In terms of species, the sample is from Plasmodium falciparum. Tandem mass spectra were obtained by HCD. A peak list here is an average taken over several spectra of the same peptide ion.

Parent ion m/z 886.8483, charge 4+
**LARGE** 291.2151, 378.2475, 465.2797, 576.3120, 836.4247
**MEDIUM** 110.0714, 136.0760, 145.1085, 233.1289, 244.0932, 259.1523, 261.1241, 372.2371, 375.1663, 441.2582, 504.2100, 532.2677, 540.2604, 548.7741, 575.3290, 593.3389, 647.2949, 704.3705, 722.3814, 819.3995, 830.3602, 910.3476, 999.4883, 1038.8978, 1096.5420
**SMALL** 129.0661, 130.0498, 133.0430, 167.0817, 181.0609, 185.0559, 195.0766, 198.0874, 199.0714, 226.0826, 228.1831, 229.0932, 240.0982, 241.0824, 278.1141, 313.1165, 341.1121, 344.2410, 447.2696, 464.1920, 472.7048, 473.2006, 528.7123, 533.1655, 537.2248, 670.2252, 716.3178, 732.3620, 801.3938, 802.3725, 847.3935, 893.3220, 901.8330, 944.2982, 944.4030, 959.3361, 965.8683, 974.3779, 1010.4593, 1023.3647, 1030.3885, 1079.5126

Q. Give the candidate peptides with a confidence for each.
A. [iTRAQ4plex]-NLC[Carbamidomethyl]DS[Phospho]NNEGNYHC[Carbamidomethyl]DQEC[Carbamidomethyl]NPYNEQSSK[iTRAQ4plex] (secure, 99%)

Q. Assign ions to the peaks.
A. 110.07 -> Imm-H; 133.04 -> Imm-C(cam); 136.08 -> Imm-Y; 145.11 -> intact tag; 226.08 -> int(NE-H2O); 229.09 -> int(NN); 233.13 -> int(PY-CO); 244.09 -> int(NE); 259.15 -> b1; 261.12 -> int(PY); 278.11 -> int(NY); 291.22 -> y1; 344.24 -> a2; 372.24 -> b2; 375.17 -> int(NPY); 378.25 -> y2; 447.27 -> y3-H2O; 465.28 -> y3; 504.21 -> int(PYNE); 532.27 -> b3; 533.17 -> int(C[Carbamidomethyl]DQE); 540.26 -> y8-NH3++; 548.77 -> y8++; 575.33 -> y4-H2O; 576.31 -> y4-NH3; 593.34 -> y4; 647.29 -> b4; 704.37 -> y5-H2O; 716.32 -> b5-H3PO4; 722.38 -> y5; 819.40 -> y6-NH3; 830.36 -> b6-H3PO4; 836.42 -> y6; 944.40 -> b7-H3PO4; 959.34 -> b14++; 974.38 -> b15-H3PO4++; 999.49 -> y7; 1023.36 -> b15++; 1038.90 -> b16-H3PO4++; 1079.51 -> y8-NH3; 1096.54 -> y8

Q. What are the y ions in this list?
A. y1, y2, y3, y4, y5, y6, y7 and y8.